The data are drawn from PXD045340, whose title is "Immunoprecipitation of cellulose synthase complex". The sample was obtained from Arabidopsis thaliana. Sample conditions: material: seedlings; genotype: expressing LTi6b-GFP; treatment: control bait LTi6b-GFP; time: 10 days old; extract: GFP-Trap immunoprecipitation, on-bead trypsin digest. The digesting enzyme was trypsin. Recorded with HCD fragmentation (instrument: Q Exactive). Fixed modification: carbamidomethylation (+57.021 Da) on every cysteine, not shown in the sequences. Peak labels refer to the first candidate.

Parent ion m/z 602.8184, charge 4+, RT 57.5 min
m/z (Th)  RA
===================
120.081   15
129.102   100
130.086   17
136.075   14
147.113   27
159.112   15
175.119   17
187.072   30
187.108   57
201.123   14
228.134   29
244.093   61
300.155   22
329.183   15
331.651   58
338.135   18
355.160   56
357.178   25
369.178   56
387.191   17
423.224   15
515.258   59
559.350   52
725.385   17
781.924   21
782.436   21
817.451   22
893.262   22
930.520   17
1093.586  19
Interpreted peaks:
129.102  y_1-H2O+
130.086  y_1-NH3+
136.075  imm(Y)
147.113  y_1+
300.155  internal-PTT
331.651  b_6++
357.178  internal-INE
387.191  b_4+
515.258  b_5+
559.350  y_5+
725.385  y_12++
781.924  y_13++
817.451  y_14++
930.520  y_8+
1093.586  y_9+
Matches: {"KSNGQM[Oxidation]LAINEIYEKNPTTIK": 0.99}
Molecular formula: C104H174N28O35S; Monoisotopic mass: 2407.2417 Da; Error: +1.2 ppm; Share of listed intensity explained: 52%; Cleavages seen: 10 of 20